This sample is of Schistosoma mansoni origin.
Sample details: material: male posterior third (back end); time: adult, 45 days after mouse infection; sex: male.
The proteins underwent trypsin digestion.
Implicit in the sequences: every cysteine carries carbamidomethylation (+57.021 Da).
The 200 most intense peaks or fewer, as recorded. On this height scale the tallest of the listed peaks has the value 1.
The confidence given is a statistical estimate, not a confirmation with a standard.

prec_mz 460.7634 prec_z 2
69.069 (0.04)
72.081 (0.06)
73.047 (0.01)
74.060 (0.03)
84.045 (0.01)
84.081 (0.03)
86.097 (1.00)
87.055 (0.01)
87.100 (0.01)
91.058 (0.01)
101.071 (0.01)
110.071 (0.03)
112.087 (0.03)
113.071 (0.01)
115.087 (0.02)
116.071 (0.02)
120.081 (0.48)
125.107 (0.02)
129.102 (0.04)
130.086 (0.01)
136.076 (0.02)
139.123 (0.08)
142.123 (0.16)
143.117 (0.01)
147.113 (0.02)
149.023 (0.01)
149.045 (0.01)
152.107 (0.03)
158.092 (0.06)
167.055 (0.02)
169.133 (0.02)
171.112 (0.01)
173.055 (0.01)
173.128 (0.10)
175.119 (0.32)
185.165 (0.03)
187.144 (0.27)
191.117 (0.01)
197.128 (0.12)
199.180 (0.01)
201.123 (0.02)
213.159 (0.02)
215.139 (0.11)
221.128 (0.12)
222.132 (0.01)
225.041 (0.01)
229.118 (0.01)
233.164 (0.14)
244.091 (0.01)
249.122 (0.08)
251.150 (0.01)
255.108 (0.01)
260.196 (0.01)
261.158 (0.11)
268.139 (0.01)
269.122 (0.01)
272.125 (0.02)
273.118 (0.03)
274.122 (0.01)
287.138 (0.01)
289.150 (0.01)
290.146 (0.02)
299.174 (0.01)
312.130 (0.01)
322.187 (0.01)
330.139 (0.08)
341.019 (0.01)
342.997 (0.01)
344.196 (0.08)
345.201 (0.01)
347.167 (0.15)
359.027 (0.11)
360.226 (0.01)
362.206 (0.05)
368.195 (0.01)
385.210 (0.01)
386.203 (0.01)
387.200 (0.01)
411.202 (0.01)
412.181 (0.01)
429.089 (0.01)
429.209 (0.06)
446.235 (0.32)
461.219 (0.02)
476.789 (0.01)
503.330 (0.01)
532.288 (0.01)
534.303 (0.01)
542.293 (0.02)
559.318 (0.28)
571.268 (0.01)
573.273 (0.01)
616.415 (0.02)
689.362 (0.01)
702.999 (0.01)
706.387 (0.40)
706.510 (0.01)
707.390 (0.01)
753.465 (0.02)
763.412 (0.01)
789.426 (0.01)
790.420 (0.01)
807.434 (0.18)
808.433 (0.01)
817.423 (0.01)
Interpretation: ITFLVGDR
Match confidence: 99%
Runners-up: none
Mods: none; Error: -0.5 ppm; Share of listed intensity explained: 81%; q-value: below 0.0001; From protein: Elongation factor 1-gamma, putative (G4LXB1); Organism: Schistosoma mansoni; Neutral mass: 919.512 Da
Annotation: L/I immonium at 86.097, F immonium at 120.081, y6 at 706.387, y4 at 446.235, y1 at 175.119, y5 at 559.318, a2 at 187.144, y7 at 807.434, y3 at 347.167, internal-FL-CO at 233.164, internal-TF-CO at 221.128, b2-H2O at 197.128, internal-FL at 261.158, b2 at 215.139, y3-NH3 at 330.139, internal-TF at 249.122, b3-H2O at 344.196, V immonium at 72.081, y4-NH3 at 429.209, y1-NH3 at 158.092, b3 at 362.206, T immonium at 74.060, y2-NH3 at 273.118, internal-LV-CO at 185.165, R-NH3 immonium at 112.087, internal-LV at 213.159, y5-NH3 at 542.293, y2 at 290.146, internal-VGD at 272.125, internal-GD at 173.055, y6-NH3 at 689.362, y7-H2O at 789.426, internal-FLV at 360.226, internal-LVGD at 385.210, internal-TF-CO 13C at 222.132, L/I immonium 13C at 87.100, y7 13C at 808.433, y6 13C at 707.390, b3-H2O 13C at 345.201, y2-NH3 13C at 274.122